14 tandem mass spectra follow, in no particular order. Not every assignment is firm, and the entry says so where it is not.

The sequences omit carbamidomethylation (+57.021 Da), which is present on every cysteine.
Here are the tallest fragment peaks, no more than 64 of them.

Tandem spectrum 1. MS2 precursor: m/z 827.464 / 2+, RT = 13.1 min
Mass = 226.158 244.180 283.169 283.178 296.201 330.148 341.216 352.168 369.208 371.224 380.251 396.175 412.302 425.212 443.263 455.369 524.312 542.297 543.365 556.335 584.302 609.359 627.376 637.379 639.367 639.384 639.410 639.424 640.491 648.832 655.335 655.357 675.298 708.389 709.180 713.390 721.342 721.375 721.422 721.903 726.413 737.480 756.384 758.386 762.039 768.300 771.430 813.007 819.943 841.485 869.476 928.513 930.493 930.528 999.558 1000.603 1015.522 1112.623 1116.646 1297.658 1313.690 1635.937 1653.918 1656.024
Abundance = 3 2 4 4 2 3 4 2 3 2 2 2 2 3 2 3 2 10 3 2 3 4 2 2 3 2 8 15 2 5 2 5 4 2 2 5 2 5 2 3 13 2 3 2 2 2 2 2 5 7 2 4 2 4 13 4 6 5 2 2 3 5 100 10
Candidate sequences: {"LVQNSIASSDPGKLPK": 0.99}
Calculated mass: 1652.9097 Da
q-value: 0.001
Annotation: 283.178 -> internal PGK, 341.216 -> b(3), 542.297 -> b(5), 637.379 -> b(6)-18, 639.424 -> y(6), 648.832 -> y(13)-17^2, 721.375 -> y(14)^2, 726.413 -> b(7), 841.485 -> y(8), 928.513 -> y(9), 999.558 -> y(10), 1015.522 -> b(10), 1112.623 -> y(11), 1297.658 -> b(13), 1313.690 -> y(13), 1653.918 -> precursor

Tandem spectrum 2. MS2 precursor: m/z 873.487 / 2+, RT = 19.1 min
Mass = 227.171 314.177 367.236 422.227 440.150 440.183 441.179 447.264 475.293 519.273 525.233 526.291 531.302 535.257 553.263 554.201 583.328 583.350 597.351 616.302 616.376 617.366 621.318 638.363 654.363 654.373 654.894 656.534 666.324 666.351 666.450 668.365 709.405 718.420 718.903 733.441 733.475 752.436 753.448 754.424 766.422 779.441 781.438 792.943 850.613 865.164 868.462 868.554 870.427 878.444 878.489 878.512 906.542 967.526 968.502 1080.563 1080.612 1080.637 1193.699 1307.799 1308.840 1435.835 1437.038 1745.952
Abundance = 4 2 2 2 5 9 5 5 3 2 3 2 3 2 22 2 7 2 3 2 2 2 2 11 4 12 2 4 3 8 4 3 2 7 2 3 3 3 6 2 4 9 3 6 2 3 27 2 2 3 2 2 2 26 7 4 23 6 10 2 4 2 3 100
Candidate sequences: {"YFEIILVDVAHSAIR": 0.99}
Calculated mass: 1744.9512 Da
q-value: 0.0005
Annotation: 440.183 -> b(3), 535.257 -> b(4)-18, 553.263 -> b(4), 583.328 -> y(5), 597.351 -> y(11)^2, 654.373 -> y(6), 666.351 -> b(5), 709.405 -> y(13)-18^2, 718.420 -> y(13)^2, 753.448 -> y(7), 779.441 -> b(6), 868.462 -> y(8), 878.512 -> b(7), 967.526 -> y(9), 1080.612 -> y(10), 1193.699 -> y(11), 1435.835 -> y(13), 1745.952 -> precursor

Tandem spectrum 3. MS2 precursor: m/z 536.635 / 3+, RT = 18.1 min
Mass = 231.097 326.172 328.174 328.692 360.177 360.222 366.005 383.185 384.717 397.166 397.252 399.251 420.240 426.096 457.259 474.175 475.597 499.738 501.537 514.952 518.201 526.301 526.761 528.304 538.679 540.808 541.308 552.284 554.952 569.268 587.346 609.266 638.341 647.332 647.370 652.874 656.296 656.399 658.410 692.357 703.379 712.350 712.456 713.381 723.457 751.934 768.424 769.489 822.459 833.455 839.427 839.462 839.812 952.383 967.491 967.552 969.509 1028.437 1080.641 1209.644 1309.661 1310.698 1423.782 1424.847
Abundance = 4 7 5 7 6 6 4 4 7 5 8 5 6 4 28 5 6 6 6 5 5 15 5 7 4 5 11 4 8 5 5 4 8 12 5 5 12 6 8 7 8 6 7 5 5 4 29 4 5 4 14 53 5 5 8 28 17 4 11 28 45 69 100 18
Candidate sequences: {"ALLTELQALEEHLK": 0.99}
Calculated mass: 1606.8930 Da
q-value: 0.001
Annotation: 231.097 -> internal TE, 328.174 -> y(5)^2, 384.717 -> y(6)^2, 397.252 -> y(3), 420.240 -> y(7)^2, 526.301 -> y(4), 528.304 -> b(5), 540.808 -> y(9)^2, 647.332 -> y(11)-17^2, 703.379 -> y(12)-18^2, 768.424 -> y(6), 822.459 -> b(8)-18, 839.462 -> y(7), 1209.644 -> y(10), 1310.698 -> y(11), 1423.782 -> y(12)

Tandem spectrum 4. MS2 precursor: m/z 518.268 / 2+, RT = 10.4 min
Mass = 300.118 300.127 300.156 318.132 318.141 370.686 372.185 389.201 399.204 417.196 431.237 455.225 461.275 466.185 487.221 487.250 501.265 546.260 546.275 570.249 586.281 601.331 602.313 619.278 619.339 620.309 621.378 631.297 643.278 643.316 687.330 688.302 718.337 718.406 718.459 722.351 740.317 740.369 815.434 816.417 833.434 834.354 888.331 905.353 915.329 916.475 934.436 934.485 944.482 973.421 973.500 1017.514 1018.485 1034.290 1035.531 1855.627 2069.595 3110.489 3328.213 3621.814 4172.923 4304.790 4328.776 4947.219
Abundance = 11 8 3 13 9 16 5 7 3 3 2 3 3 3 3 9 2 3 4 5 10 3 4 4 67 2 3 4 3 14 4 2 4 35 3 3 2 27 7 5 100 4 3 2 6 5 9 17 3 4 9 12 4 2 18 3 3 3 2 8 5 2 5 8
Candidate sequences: {"TTDVTGNVTK": 0.99}
Calculated mass: 1034.5244 Da
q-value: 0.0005
Annotation: 300.118 -> b(3)-18, 318.132 -> b(3), 372.185 -> internal VTGN, 389.201 -> a(4), 417.196 -> b(4), 461.275 -> y(4), 501.265 -> y(5)-17, 601.331 -> y(6)-18, 602.313 -> y(6)-17, 619.339 -> y(6), 718.406 -> y(7), 816.417 -> y(8)-17, 833.434 -> y(8), 916.475 -> y(9)-18, 934.485 -> y(9), 1035.531 -> precursor

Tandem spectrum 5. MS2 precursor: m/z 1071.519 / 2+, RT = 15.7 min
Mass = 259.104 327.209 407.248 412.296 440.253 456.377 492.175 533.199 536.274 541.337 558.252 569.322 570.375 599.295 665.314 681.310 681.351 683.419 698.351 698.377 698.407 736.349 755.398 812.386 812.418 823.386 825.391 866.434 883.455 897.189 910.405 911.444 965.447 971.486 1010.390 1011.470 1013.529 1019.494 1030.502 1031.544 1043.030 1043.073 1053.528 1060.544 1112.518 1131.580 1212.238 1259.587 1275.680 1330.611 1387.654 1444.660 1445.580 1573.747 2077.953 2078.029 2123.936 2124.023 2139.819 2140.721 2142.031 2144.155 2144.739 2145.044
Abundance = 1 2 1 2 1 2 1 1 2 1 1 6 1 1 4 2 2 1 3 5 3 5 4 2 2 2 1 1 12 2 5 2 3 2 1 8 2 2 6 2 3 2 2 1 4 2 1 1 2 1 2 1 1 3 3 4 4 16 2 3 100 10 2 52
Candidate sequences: {"VLNLEEGGAFTTSSAEEM(ox)LK": 0.99}
Calculated mass: 2141.0198 Da
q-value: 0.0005
Annotation: 327.209 -> b(3), 536.274 -> y(4), 541.337 -> a(5), 569.322 -> b(5), 665.314 -> y(5), 681.351 -> b(6)-17, 698.377 -> b(6), 736.349 -> y(6), 755.398 -> b(7), 812.418 -> b(8), 823.386 -> y(7), 866.434 -> b(9)-17, 883.455 -> b(9), 910.405 -> y(8), 965.447 -> y(18)^2, 1011.470 -> y(9), 1030.502 -> b(10), 1112.518 -> y(10), 1131.580 -> b(11), 1259.587 -> y(11), 1330.611 -> y(12), 1387.654 -> y(13), 1444.660 -> y(14), 2142.031 -> precursor

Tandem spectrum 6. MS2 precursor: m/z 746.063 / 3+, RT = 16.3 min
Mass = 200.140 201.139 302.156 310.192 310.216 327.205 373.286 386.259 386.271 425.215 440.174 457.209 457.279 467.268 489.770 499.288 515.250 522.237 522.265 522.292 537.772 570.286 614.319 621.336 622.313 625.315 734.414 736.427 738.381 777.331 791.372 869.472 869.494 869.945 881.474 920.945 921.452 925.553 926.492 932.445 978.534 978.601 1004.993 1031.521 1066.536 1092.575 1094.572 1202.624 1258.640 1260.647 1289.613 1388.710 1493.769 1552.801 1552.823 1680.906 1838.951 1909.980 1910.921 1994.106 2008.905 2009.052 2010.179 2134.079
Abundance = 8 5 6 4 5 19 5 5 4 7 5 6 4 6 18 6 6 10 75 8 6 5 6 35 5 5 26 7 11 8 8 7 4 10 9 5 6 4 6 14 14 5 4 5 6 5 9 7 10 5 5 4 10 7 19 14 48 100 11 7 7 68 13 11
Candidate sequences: {"NLVATGKPESFGGPFLVPSYR": 0.99}
Calculated mass: 2235.1688 Da
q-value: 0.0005
Annotation: 200.140 -> a(2), 327.205 -> b(3), 425.215 -> y(3), 457.279 -> internal PFLV, 489.770 -> y(8)^2, 499.288 -> b(5), 522.265 -> y(4), 621.336 -> y(5), 734.414 -> y(6), 881.474 -> y(7), 978.534 -> y(8), 1031.521 -> b(20)^2, 1092.575 -> y(10), 1258.640 -> b(13), 1552.801 -> y(14), 1680.906 -> y(15), 1838.951 -> y(17), 1909.980 -> y(18), 2009.052 -> y(19)

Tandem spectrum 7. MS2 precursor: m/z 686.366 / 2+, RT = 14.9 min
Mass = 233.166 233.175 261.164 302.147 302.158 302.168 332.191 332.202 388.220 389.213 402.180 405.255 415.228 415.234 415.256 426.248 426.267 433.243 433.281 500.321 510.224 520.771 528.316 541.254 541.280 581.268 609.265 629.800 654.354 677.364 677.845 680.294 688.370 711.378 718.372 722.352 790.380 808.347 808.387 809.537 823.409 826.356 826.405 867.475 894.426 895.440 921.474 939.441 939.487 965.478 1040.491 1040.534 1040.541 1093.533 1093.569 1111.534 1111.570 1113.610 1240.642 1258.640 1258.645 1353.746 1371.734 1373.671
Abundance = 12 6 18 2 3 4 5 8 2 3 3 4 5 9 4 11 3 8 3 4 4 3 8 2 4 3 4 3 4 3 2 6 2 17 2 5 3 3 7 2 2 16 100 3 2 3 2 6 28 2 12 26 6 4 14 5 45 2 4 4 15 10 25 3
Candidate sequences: {"LFATIDGLDHAAK": 0.99}
Calculated mass: 1370.7194 Da
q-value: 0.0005
Annotation: 233.166 -> a(2), 261.164 -> b(2), 332.202 -> b(3), 415.234 -> b(4)-18, 426.248 -> y(4), 433.243 -> b(4), 520.771 -> y(10)^2, 528.316 -> b(5)-18, 541.280 -> y(5), 654.354 -> y(6), 677.364 -> precursor-18^2, 677.845 -> precursor-17^2, 711.378 -> y(7), 718.372 -> b(7), 808.387 -> y(8)-18, 826.405 -> y(8), 921.474 -> y(9)-18, 939.487 -> y(9), 1040.534 -> y(10), 1093.569 -> y(11)-18, 1111.570 -> y(11), 1240.642 -> y(12)-18, 1258.645 -> y(12)

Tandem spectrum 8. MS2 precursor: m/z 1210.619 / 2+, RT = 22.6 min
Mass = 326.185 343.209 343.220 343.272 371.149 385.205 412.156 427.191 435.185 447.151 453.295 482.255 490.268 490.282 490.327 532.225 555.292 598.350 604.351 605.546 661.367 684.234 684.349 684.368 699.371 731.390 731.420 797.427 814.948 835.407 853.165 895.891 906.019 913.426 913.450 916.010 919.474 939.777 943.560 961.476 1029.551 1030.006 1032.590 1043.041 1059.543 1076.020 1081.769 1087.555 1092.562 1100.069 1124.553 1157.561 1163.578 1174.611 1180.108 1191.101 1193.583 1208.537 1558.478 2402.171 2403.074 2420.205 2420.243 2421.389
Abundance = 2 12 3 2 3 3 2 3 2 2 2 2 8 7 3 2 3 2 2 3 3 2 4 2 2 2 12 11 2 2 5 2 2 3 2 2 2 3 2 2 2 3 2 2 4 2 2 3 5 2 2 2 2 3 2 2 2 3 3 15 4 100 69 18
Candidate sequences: {"GVDLDALLDM(ox)STDDLVQLFPAR": 0.90}
Calculated mass: 2419.1941 Da
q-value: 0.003
Annotation: 326.185 -> y(3)-17, 343.209 -> y(3), 385.205 -> b(4), 490.282 -> y(4), 684.349 -> b(7), 731.420 -> y(6), 797.427 -> b(8), 943.560 -> y(8)

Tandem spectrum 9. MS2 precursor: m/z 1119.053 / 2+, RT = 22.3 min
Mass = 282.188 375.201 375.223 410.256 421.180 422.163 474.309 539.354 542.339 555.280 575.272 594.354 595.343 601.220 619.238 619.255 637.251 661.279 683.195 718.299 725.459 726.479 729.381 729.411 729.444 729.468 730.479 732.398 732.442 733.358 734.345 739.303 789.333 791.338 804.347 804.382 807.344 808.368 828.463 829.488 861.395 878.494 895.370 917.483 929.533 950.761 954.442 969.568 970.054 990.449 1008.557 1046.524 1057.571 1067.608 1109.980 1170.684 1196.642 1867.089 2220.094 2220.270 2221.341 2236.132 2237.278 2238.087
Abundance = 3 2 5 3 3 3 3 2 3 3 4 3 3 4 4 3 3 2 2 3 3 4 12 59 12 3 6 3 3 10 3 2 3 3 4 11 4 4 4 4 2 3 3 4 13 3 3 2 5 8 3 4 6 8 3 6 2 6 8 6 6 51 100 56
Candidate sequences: {"EYQSEVASLIAELASAAAEER": 0.90}
Calculated mass: 2236.0859 Da
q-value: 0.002
Annotation: 421.180 -> b(3), 575.272 -> y(5), 619.238 -> b(5)-18, 637.251 -> b(5), 718.299 -> b(6)-18, 733.358 -> y(7), 789.333 -> b(7)-18, 804.382 -> y(8), 807.344 -> b(7), 917.483 -> y(9), 990.449 -> b(9)-17, 1046.524 -> y(10)

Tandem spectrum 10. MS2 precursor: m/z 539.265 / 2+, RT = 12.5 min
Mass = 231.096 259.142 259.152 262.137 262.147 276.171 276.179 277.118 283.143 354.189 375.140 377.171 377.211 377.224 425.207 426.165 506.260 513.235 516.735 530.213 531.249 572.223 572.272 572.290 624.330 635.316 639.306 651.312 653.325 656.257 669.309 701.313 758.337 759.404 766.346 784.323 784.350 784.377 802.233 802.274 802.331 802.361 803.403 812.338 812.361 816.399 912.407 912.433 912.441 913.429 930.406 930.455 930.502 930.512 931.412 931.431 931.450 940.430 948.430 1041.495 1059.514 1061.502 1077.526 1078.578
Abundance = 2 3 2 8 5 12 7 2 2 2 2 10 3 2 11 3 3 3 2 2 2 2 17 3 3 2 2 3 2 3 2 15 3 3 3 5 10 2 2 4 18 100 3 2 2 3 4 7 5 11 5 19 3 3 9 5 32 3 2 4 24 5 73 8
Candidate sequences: {"FKTEFYDK": 0.99}
Calculated mass: 1076.5179 Da
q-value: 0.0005
Annotation: 231.096 -> internal TE, 259.142 -> b(2)-17, 262.137 -> y(2), 276.171 -> b(2), 277.118 -> internal EF, 377.224 -> b(3), 425.207 -> y(3), 426.165 -> internal FYD, 506.260 -> b(4), 572.272 -> y(4), 635.316 -> b(5)-18, 653.325 -> b(5), 701.313 -> y(5), 784.350 -> y(6)-18, 802.361 -> y(6), 816.399 -> b(6), 912.441 -> y(7)-18, 913.429 -> y(7)-17, 930.455 -> y(7), 931.412 -> b(7), 1077.526 -> precursor

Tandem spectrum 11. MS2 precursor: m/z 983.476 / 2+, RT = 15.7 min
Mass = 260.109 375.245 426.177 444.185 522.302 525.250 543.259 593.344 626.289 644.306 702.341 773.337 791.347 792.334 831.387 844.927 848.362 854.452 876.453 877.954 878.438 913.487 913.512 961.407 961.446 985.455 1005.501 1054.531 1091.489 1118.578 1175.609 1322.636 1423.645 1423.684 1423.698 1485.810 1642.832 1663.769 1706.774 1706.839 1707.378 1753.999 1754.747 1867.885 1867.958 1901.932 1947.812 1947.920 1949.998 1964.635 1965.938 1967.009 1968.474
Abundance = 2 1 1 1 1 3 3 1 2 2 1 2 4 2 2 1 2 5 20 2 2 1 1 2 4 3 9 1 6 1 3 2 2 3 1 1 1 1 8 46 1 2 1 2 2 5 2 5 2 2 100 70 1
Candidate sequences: {"VCPSVTM(ox)GLEPGEAFTVR": 0.99}
Calculated mass: 1964.9336 Da
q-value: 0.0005
Annotation: 260.109 -> b(2), 426.177 -> b(4)-18, 444.185 -> b(4), 522.302 -> y(4), 525.250 -> b(5)-18, 543.259 -> b(5), 593.344 -> y(5), 626.289 -> b(6)-18, 644.306 -> b(6), 773.337 -> b(7)-18, 791.347 -> b(7), 844.927 -> y(16)-18^2, 848.362 -> b(8), 876.453 -> y(8), 961.446 -> b(9), 1005.501 -> y(9), 1118.578 -> y(10), 1175.609 -> y(11), 1322.636 -> y(12), 1423.684 -> y(13), 1642.832 -> y(16)-64, 1706.839 -> y(16), 1965.938 -> precursor

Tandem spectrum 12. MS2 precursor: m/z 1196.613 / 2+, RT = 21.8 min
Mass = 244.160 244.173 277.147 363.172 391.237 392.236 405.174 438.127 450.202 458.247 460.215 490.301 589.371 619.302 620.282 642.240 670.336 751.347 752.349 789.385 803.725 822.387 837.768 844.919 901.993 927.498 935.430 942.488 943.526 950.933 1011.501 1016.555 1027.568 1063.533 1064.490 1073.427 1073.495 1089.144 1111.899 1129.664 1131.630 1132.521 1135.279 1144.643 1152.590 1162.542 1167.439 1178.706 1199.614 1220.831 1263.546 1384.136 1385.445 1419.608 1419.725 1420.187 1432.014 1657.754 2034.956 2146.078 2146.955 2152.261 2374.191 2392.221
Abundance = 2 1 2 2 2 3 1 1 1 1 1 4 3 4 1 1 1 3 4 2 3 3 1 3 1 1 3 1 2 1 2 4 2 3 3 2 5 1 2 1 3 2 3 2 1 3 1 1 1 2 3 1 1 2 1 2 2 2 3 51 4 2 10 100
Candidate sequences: {"VFPDGAGEDFVEIAAGDLVVFPK": 0.60}
Annotation: 391.237 -> y(3), 490.301 -> y(4), 589.371 -> y(5), 1129.664 -> y(11), 1263.546 -> b(12), 2146.078 -> y(21), 2392.221 -> precursor

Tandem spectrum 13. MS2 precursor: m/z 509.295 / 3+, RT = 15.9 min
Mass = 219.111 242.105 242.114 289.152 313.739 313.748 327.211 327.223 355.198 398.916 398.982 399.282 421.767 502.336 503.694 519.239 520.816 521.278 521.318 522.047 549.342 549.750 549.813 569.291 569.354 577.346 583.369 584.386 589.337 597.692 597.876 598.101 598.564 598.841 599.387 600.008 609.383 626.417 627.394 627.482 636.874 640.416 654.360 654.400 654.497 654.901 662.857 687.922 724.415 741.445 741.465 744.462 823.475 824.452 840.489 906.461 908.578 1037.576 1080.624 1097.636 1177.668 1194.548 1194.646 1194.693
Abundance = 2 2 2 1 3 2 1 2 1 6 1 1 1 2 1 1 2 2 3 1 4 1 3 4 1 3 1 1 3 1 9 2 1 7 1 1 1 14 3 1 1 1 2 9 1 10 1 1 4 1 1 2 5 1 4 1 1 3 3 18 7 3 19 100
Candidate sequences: {"AFLPGSLVDVRPVR": 0.95}
Calculated mass: 1524.8776 Da
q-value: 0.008
Annotation: 219.111 -> b(2), 242.114 -> internal PGS, 355.198 -> internal LPGS, 520.816 -> y(9)^2, 569.291 -> internal PGSLVD, 589.337 -> y(11)-17^2, 609.383 -> y(5)-17, 626.417 -> y(5), 654.400 -> y(12)^2, 654.901 -> y(12)^2+i, 724.415 -> y(6)-17, 741.445 -> y(6), 823.475 -> y(7)-17, 840.489 -> y(7), 1080.624 -> y(10)-17, 1097.636 -> y(10), 1177.668 -> y(11)-17, 1194.693 -> y(11)

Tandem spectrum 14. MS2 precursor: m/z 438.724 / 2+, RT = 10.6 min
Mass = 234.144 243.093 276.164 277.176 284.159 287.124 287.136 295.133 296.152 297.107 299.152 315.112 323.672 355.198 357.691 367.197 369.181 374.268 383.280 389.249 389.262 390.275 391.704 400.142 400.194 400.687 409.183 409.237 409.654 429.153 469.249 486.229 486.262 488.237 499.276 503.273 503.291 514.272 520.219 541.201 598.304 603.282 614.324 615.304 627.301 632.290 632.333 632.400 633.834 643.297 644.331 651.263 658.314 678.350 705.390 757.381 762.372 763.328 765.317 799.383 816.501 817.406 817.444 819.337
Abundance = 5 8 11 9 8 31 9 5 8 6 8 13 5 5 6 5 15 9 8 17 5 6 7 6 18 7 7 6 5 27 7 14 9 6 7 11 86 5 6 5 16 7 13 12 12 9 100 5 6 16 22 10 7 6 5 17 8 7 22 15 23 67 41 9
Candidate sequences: no confident match

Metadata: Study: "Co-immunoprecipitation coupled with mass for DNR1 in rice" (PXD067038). The sample was prepared from Oryza sativa. Anti-Flag co-immunoprecipitation from ZH11/pAct::DNR1-Flag rice extract, 3xFlag peptide elution, SDS-PAGE, in-gel trypsin digestion; nanoLC (UltiMate 3000) Q-Exactive HF-X DDA, Mascot search. Sample conditions: strain: Zhonghua 11; genotype: pAct::DNR1-Flag transgenic; treatment: anti-Flag co-immunoprecipitation of DNR1-Flag; extract: anti-Flag immunoprecipitate, gel band. The sample was digested using trypsin. Fragmentation = CID.